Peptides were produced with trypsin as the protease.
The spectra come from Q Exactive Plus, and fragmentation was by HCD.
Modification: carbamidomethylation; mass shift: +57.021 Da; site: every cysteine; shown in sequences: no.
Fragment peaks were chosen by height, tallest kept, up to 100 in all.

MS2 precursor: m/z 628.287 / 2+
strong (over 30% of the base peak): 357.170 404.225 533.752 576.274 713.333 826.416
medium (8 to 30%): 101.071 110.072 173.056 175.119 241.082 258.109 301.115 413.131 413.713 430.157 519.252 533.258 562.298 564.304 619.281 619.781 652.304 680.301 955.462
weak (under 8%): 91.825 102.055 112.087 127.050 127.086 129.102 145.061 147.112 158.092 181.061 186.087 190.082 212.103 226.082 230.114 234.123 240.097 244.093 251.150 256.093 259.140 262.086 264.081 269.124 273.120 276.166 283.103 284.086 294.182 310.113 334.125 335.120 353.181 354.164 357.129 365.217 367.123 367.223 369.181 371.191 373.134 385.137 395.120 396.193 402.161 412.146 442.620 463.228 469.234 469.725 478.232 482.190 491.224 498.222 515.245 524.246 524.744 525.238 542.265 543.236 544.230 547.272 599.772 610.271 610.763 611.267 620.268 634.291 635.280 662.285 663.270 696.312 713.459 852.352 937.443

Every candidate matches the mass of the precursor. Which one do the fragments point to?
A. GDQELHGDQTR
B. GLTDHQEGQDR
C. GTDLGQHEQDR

A, sequence GDQELHGDQTR. Matches (b and y ions) = 19 for A, 5 for B and 2 for C.

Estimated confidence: near certain
Annotation: 713.33 is y6, 576.27 is y5, 826.42 is y7, 404.23 is y3, 357.17 is y6²⁺, 533.75 is y9-NH3²⁺, 430.16 is b4, 101.07 is immonium Q, 301.12 is b3, 110.07 is immonium H, 258.11 is internal QE, 175.12 is y1, 955.46 is y8, 533.26 is y9-H2O²⁺, 173.06 is b2, 680.30 is b6, 652.30 is a6, 619.78 is prec-H2O²⁺ M+1, 413.71 is y7²⁺, 519.25 is y4, 619.28 is prec-H2O²⁺, 413.13 is b4-NH3, 542.27 is y9²⁺, 402.16 is a4, 158.09 is y1-NH3, 696.31 is y6-NH3, 852.35 is b8, 283.10 is b3-H2O, 515.25 is a5, 102.06 is immonium E, 543.24 is b5, 412.15 is b4-H2O, 240.10 is internal QE-H2O, 276.17 is y2, 244.09 is internal DQ, 599.77 is y10²⁺, 284.09 is b3-NH3, 373.13 is internal DQE, 310.11 is internal HGD, 230.11 is internal QT, 663.27 is b6-NH3, 251.15 is internal LH, 478.23 is y8²⁺, 145.06 is a2, 469.73 is y8-NH3²⁺, 937.44 is y8-H2O, 371.19 is internal QEL, 353.18 is internal QEL-H2O, 273.12 is a3, 259.14 is y2-NH3, 662.29 is b6-H2O, 112.09 is immonium R-NH3, 482.19 is b9-NH3²⁺, 212.10 is internal QT-H2O